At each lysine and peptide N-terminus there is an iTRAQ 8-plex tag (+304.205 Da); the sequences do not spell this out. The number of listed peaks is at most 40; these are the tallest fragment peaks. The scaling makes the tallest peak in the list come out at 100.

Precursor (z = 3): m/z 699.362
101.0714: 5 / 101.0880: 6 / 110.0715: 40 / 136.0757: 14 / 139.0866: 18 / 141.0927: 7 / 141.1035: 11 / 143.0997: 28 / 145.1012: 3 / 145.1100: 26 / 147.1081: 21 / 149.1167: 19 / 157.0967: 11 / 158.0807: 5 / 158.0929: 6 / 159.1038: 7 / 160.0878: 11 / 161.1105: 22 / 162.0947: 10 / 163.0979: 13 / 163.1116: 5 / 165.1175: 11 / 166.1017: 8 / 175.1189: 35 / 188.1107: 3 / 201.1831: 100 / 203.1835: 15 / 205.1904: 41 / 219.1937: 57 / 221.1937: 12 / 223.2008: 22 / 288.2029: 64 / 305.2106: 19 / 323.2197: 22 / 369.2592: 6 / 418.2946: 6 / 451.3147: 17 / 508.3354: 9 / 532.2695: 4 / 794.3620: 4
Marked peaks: 175.1189 is y1, 288.2029 is y2, 532.2695 is y4, 794.3620 is y6, 369.2592 is b1++, 158.0929 is y1-NH3, 136.0757 is immonium Y, 305.2106 is tag ion
Putative peptide: KYTGEDFDEDLR, probable
Modified residues: only the fixed ones
Chemical formula: C78[13C]14H142N22[15N]2O31
Calculated monoisotopic mass: 2095.0683 Da
Intensity explained: 20%
Bond coverage: 5 of 11
Protein match: Cytoplasmic dynein 1 heavy chain 1 (A0A3Q1GM75)
Location: 2956-2967
Organism: Acanthochromis polyacanthus

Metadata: The sample material stems from Acanthochromis polyacanthus. The sample: material: whole brain; time: juvenile, 5 weeks old; extract: protein, tryptic peptides, SCX fractionated; mixed channels: control and elevated CO2 (short-term, long-term, inter-generational) for sensitive and tolerant parental phenotypes. Proteins were digested with trypsin. Spectrometer: Q Exactive HF.